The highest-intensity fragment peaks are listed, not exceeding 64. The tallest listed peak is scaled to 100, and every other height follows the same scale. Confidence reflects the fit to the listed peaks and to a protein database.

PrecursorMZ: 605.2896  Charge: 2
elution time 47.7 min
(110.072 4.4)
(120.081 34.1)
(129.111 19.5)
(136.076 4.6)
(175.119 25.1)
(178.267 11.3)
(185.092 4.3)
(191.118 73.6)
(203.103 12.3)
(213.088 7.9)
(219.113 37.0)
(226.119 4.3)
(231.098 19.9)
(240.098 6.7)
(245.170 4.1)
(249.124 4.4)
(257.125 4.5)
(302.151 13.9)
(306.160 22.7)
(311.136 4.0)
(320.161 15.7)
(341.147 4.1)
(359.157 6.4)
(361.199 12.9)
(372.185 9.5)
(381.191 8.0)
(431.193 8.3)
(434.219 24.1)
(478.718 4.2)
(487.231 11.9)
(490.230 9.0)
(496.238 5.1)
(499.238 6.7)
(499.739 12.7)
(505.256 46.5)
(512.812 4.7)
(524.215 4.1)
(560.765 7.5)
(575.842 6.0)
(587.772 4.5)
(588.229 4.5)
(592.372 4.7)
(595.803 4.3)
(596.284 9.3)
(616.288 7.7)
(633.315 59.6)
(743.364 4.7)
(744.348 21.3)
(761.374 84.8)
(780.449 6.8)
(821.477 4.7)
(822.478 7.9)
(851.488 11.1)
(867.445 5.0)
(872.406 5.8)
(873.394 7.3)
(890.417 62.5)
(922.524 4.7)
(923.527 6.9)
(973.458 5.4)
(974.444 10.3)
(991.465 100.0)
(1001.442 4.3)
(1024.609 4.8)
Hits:
1) AFTEQQAQMR [very high, 99%]
Mods: none | Monoisotopic mass: 1208.5608 Da | Precursor mass error: +3.2 ppm | Explained intensity: 78% | Backbone bonds with an ion: 8 of 9 | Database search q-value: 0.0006 | Protein: Carbon flux regulator protein (aniA, Q2K325)
Peak identities: 175.12 is y1, 306.16 is y2, 434.22 is y3, 505.26 is y4, 633.32 is y5, 761.37 is y6, 381.19 is y6++, 890.42 is y7, 991.47 is y8, 496.24 is y8++, 219.11 is b2, 320.16 is b3, 616.29 is y5-NH3, 744.35 is y6-NH3, 872.41 is y7-H2O, 873.39 is y7-NH3, 973.46 is y8-H2O, 974.44 is y8-NH3, 487.23 is y8-H2O++, 560.77 is y9-H2O++, 302.15 is b3-H2O, 431.19 is b4-H2O, 191.12 is a2, 596.28 is prec-H2O++, 203.10 is internal TE-CO, 213.09 is internal TE-H2O, 231.10 is internal TE, 249.12 is internal FT, 257.13 is internal QQ, 341.15 is internal TEQ-H2O, 359.16 is internal TEQ, 120.08 is imm. F

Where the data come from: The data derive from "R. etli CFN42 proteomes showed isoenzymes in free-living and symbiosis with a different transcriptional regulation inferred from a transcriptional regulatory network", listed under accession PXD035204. Sample: Rhizobium etli CFN 42. Sample details: strain: CFN42; material: free-living cells; setting: free-living culture; time: 6 h growth; medium: minimal medium with ammonium chloride and succinate. For digestion, trypsin was used. Acquisition: HCD on LTQ.